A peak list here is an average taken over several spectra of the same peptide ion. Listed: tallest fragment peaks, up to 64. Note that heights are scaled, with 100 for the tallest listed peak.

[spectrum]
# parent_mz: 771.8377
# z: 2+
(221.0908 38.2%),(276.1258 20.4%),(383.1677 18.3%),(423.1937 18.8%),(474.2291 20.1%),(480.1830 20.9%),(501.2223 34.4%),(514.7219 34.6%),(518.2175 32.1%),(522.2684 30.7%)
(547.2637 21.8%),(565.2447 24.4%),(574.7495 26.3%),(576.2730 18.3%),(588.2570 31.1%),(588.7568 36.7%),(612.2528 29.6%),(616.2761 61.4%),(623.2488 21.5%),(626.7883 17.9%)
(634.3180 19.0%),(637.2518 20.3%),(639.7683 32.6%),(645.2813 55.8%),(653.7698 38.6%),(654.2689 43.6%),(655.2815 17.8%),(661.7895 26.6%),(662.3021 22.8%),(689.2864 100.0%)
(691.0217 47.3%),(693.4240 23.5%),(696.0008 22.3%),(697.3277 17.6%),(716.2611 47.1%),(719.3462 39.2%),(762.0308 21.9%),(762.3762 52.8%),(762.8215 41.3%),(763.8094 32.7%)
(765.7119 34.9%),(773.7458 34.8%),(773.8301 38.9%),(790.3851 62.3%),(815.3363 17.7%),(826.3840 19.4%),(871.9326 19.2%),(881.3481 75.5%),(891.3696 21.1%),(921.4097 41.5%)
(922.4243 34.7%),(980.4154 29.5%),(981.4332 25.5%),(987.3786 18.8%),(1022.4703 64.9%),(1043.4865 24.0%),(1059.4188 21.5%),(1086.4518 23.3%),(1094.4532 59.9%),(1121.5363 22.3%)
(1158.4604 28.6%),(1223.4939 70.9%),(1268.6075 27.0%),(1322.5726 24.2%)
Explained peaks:
| m/z | ion |
|---|---|
| 881.3481 | y7 |
| 980.4154 | y8 +V |
| 1094.4532 | y9 +N |
| 1223.4939 | y10 +E |
| 612.2528 | y10++ |
| 1322.5726 | y11 +V |
| 661.7895 | y11++ |
| 221.0908 | b2 +YG |
| 662.3021 | b6 |
| 891.3696 | b8 +ND |
| 514.7219 | b9++ +H |
| 588.2570 | b10++ +F |
| 653.7698 | b11++ +M |
| 689.2864 | b12++ +A |
| 645.2813 | b6-NH3 |
| 1158.4604 | b10-NH3 |
| 634.3180 | a6 |
| 762.8215 | precursor-H2O++ |
| 588.7568 | b10++ isotope |
| 654.2689 | b11++ isotope |
| 981.4332 | y8 isotope |
Proposed peptide: YGVENVNDHFMAF (99%)
Mods: none | Chemical formula: C70H95N17O21S | Calculated monoisotopic mass: 1541.6609 Da | Share of listed intensity explained: 40% | Order not fixed by the main ion series: Y1-G2, N7-D8

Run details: Sample: Zea mays. Fragmentation type: CID.